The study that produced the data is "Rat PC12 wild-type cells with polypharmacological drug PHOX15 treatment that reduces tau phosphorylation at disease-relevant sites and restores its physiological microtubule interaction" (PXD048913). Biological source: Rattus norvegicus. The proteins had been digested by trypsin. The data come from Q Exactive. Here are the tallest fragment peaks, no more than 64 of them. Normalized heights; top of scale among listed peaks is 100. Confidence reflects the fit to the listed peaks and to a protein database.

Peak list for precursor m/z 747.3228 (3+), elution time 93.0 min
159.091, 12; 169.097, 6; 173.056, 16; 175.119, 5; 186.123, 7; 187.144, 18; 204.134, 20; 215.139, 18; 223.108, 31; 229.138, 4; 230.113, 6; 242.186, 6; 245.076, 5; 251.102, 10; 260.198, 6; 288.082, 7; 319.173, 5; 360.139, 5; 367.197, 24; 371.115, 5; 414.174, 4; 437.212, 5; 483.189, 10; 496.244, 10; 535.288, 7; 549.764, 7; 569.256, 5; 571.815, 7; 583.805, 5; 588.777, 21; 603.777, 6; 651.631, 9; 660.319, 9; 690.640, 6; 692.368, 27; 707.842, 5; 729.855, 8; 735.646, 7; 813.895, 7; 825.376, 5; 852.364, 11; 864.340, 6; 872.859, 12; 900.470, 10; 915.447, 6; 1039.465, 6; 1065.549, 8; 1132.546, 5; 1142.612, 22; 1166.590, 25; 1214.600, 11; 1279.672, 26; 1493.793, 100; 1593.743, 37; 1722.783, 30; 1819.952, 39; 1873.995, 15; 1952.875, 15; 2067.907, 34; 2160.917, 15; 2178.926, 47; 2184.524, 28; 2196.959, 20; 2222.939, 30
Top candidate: [Carbamyl]-EDTEEHHLRDYFEEYGK [0.85]
Modifications: carbamylation on the N-terminus
Mass error: +0.5 ppm
Share of listed intensity explained: 26%
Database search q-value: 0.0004
Taxon: Rattus norvegicus
Precursor neutral mass: 2238.947 Da
Fragment matches: 173.056 is b1, 186.123 is y2-H2O, 204.134 is y2, 288.082 is b2, 360.139 is int TEE, 367.197 is y3, 371.115 is b3-H2O, 496.244 is y4, 603.777 is y9 2+, 651.631 is y15 3+, 660.319 is y10 2+, 864.340 is b13-NH3 2+, 872.859 is b13 2+, 1593.743 is y12, 1722.783 is y13, 1952.875 is y15, 2067.907 is y16